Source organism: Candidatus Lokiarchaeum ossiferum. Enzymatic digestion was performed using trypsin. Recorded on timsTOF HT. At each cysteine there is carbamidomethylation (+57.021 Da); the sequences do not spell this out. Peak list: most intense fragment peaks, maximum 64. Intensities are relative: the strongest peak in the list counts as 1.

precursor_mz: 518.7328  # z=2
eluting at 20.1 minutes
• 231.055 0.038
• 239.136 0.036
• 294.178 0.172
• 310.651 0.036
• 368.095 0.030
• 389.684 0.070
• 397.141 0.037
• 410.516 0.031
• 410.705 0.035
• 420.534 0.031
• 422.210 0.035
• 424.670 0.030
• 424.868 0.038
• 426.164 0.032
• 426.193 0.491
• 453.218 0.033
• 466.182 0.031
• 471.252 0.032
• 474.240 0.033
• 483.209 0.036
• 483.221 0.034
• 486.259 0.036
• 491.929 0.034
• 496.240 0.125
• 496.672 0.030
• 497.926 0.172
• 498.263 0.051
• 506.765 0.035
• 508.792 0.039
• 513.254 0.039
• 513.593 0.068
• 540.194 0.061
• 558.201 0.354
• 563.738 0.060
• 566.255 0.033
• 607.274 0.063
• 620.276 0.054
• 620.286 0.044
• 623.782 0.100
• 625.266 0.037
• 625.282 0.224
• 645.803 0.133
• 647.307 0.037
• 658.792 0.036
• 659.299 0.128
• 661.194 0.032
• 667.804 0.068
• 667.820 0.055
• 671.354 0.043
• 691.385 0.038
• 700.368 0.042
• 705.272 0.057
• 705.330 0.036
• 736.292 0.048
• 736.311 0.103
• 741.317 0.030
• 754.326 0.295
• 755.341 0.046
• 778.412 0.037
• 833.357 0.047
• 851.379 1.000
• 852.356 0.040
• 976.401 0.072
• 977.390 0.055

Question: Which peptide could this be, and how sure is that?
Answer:
  ANPEESDFK | 0.99

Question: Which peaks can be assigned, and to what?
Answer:
y2: 294.178
y4: 496.240
y5: 625.282
y6: 754.326
y7: 851.379
y7^2: 426.193
y8^2: 483.209
y5-18: 607.274
y6-18: 736.311
internal PEESD: 558.201
internal PEESDF: 705.272

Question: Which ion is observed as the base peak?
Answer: Peak at m/z 851.379, assigned y7: the last 7 residues (PEESDFK), charge 1+.

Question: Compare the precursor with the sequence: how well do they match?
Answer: The calculated m/z is 518.7327, so the error is +0.1 ppm.

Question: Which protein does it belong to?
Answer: 50S ribosomal protein L5 (NEF87_003555, A0ABY6HV33), residues 2 to 10.

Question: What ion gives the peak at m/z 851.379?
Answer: Peak m/z 851.379 -> y7: the last 7 residues (PEESDFK), charge 1+.